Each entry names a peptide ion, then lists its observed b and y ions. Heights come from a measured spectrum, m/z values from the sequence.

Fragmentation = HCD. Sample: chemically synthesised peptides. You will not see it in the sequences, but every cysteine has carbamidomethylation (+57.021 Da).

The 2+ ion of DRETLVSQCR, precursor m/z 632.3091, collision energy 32
175.119 120 y1
272.135 50 b2
335.150 20 y2
401.178 30 b3
463.208 20 y3
502.226 30 b4
550.240 140 y4
574.796 999 y9^2
615.310 70 b5
649.309 130 y5
714.378 120 b6
762.393 70 y6
801.410 30 b7
863.440 90 y7
929.469 60 b8
992.483 100 y8
1089.499 30 b9

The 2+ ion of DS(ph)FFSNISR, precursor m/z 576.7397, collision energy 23
175.119 40 y1
262.151 180 y2
283.033 70 b2
375.235 70 y3
430.101 40 b3
435.727 30 y7^2
489.278 130 y4
576.310 999 y5
723.378 629 y6
870.447 90 y7
891.328 20 b7

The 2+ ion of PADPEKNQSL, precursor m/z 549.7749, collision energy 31
132.102 70 y1
169.097 430 b2
219.134 120 y2
284.124 999 b3
347.193 20 y3
376.682 20 b7^2
381.177 20 b4
408.217 90 y7^2
440.712 60 b8^2
461.235 30 y4
465.730 20 y8^2
484.228 50 b9^2
510.219 140 b5
589.330 160 y5
638.314 50 b6
718.373 70 y6
752.357 30 b7
815.426 869 y7
880.416 60 b8
930.453 270 y8
967.448 40 b9
1001.490 170 y9

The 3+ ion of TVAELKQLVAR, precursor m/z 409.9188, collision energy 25
175.119 20 y1
201.123 120 b2
246.156 30 y2
345.224 40 y3
357.735 40 y6^2
414.277 130 y7^2
458.309 70 y4
478.798 40 y8^2
514.317 999 y9^2
563.851 80 y10^2
586.367 140 y5
714.462 60 y6
827.546 40 y7

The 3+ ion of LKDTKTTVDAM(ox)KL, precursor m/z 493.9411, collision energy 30
132.102 152 y1
242.186 261 b2
260.197 293 y2
344.205 87 b6^2
346.686 22 y6^2
357.213 119 b3
394.729 43 b7^2
397.210 33 y7^2
407.232 98 y3
447.734 22 y8^2
458.261 76 b4
478.269 206 y4
501.777 54 b9^2
511.781 141 y9^2
537.295 43 b10^2
562.305 239 y10^2
586.356 152 b5
593.296 554 y5
610.813 185 b11^2
619.818 999 y11^2
674.861 174 b12^2
683.866 543 y12^2
687.404 33 b6
692.365 217 y6
788.451 54 b7
793.412 174 y7
894.460 195 y8
1123.603 22 y10

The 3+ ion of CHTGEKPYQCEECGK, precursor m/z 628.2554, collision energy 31
147.113 83 y1
204.134 150 y2
298.097 932 b2
364.165 216 y3
399.145 150 b3
405.682 50 b7^2
456.166 17 b4
487.213 67 b8^2
493.208 83 y4
551.243 17 b9^2
585.209 100 b5
585.731 283 y9^2
622.250 999 y5
631.258 33 b10^2
649.779 150 y10^2
695.779 50 b11^2
713.304 67 b6
714.300 50 y11^2
742.811 350 y12^2
760.301 50 b12^2
782.281 300 y6
793.335 899 y13^2
840.316 17 b13^2
861.864 50 y14^2
868.827 17 b14^2
910.339 150 y7
973.420 50 b8
1073.403 100 y8
1101.478 17 b9
1170.455 400 y9

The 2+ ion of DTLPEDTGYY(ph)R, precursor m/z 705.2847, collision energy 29
175.119 20 y1
217.082 120 b2
330.166 10 b3
418.149 20 y2
540.705 999 y8^2
581.212 20 y3
597.247 130 y9^2
638.233 90 y4
739.281 120 y5
854.308 150 y6
983.351 90 y7
1080.403 709 y8
1193.487 20 y9

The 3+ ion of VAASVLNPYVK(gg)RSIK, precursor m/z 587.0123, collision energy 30
147.113 40 y1
171.113 360 b2
242.150 70 b3
260.197 20 y2
329.182 30 b4
552.830 180 y8^2
609.851 180 y9^2
666.393 320 y10^2
715.928 160 y11^2
745.468 40 y5
759.444 420 y12^2
794.962 999 y13^2
830.481 529 y14^2
844.536 30 y6
1007.600 20 y7
1104.652 220 y8
1218.695 60 y9
1331.779 20 y10

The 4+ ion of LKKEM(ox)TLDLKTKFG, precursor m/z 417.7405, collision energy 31
223.108 160 y2
242.186 160 b2
290.676 110 y5^2
347.218 999 y6^2
351.203 170 y3
370.281 10 b3
374.207 40 b6^2
404.732 30 y7^2
406.237 10 b10^3
430.749 30 b7^2
452.250 549 y4
461.274 40 y8^2
476.259 90 y12^3
482.618 20 b12^3
488.263 430 b8^2
499.324 20 b4
511.798 30 y9^2
518.957 280 y13^3
544.805 20 b9^2
580.345 330 y5
646.359 10 b5
649.837 20 y11^2
693.429 40 y6
713.884 30 y12^2
747.407 30 b6
808.456 50 y7
975.518 40 b8

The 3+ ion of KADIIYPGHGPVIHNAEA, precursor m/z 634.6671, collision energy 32
200.139 321 b2
219.098 178 y2
290.135 107 y3
315.166 428 b3
404.178 143 y4
428.250 357 b4
498.269 571 b9^2
522.765 357 y10^2
526.780 642 b10^2
541.237 571 y5
541.334 392 b5
551.275 71 y11^2
575.306 71 b11^2
599.802 999 y12^2
624.840 571 b12^2
654.321 178 y6
681.382 678 b13^2
704.398 642 b6
737.875 143 y14^2
749.912 321 b14^2
753.389 71 y7
794.418 107 y15^2
806.933 107 b15^2
842.452 143 b16^2
850.442 321 y8
851.931 107 y16^2
858.472 607 b8
887.450 107 y17^2
907.463 464 y9
995.531 71 b9
1044.522 71 y10
1101.544 107 y11
1198.596 392 y12
1361.758 36 b13

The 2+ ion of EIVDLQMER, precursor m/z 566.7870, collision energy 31
175.119 170 y1
243.134 390 b2
304.162 90 y2
338.676 40 y5^2
342.202 30 b3
435.202 320 y3
445.724 50 y7^2
457.229 40 b4
563.261 500 y4
676.345 480 y5
791.372 999 y6
890.440 879 y7

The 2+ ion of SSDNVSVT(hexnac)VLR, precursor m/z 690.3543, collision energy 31
175.071 100 b2
175.119 100 y1
288.203 40 y2
290.098 60 b3
387.271 30 y3
404.141 200 b4
503.210 220 b5
590.242 20 b6
691.398 110 y4
790.467 110 y5
877.499 999 y6
976.567 130 y7
1090.610 120 y8
1205.637 60 y9

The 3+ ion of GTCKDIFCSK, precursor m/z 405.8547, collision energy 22
147.113 30 y1
159.076 140 b2
234.145 70 y2
271.126 130 y4^2
281.618 30 b5^2
327.668 20 y5^2
338.160 20 b6^2
394.175 350 y3
447.202 20 b4
449.229 70 y7^2
529.244 999 y8^2
541.244 569 y4
562.229 190 b5
579.768 20 y9^2
654.328 60 y5
675.313 130 b6
769.355 80 y6